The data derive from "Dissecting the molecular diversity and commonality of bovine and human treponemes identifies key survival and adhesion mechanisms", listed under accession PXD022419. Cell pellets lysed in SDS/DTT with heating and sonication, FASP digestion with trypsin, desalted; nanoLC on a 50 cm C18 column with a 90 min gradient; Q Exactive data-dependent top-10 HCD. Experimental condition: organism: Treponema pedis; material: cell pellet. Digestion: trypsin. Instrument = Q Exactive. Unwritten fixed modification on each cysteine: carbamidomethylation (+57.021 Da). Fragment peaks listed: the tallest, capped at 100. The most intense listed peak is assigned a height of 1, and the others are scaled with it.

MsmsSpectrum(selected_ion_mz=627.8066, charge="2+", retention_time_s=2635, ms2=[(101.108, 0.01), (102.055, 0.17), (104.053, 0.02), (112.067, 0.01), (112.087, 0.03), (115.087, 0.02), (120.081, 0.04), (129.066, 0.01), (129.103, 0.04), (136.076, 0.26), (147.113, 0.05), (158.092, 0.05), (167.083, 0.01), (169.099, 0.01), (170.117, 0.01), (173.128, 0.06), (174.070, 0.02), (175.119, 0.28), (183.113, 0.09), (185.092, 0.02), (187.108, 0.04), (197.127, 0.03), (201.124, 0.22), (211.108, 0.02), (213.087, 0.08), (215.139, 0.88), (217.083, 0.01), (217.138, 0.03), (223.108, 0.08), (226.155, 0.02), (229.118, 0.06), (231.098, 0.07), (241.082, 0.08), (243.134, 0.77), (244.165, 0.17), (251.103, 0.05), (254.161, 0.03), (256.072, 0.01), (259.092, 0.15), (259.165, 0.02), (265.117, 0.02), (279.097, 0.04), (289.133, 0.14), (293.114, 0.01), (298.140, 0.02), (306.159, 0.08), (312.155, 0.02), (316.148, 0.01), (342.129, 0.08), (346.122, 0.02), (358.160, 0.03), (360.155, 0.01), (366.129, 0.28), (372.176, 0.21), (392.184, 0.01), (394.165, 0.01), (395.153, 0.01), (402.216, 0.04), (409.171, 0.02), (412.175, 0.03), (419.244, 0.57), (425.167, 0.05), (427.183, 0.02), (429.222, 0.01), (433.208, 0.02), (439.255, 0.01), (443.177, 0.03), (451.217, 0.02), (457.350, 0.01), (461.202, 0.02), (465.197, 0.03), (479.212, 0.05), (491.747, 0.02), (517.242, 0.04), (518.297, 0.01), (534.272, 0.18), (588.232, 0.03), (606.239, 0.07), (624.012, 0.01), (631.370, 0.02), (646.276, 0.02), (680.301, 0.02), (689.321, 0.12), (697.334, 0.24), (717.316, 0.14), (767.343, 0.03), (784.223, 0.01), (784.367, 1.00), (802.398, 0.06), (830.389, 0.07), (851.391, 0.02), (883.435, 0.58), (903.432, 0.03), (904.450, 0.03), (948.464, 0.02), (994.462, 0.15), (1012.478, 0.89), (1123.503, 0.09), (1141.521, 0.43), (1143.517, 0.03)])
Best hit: IEEVSYDIMR
ID confidence: confident, 99%
Alternatives: none found
Elemental formula: C54H87N13O19S; Error: +2.0 ppm; Bonds covered: 9 of 9; Protein: Pyruvate ferredoxin/flavodoxin oxidoreductase (TPE_0803, S6A867); Protein positions: 177-186; Precursor neutral mass: 1253.599 Da; Order not fixed by the main ion series: none
Fragment matches: {"y6+": 784.367, "y8+": 1012.478, "a2+": 215.139, "b2+": 243.134, "y7+": 883.435, "y3+": 419.244, "y9+": 1141.521, "int SYD": 366.129, "y1+": 175.119, "Imm-Y": 136.076, "y5+": 697.334, "int EV-CO": 201.124, "b3+": 372.176, "y4+": 534.272, "Imm-E": 102.055, "y8-H2O+": 994.462, "int EE": 259.092, "y2-NH3+": 289.133, "y9-H2O+": 1123.503, "y2+": 306.159, "int SY-CO": 223.108, "int EE-H2O": 241.082, "int EE-CO": 231.098, "int EV": 229.118, "int SY": 251.103, "int EVSY": 479.212, "y1-NH3+": 158.092, "y4-NH3+": 517.242, "int YD": 279.097, "int VS": 187.108, "y3-NH3+": 402.216, "Imm-R-NH3": 112.087, "int VSYD": 465.197, "int EEV": 358.160, "y6-NH3+": 767.343, "Imm-M": 104.053, "int EVS-H2O": 298.140, "int EV-H2O": 211.108, "int VS-H2O": 169.099, "int EVS": 316.148, "int YDI": 392.184}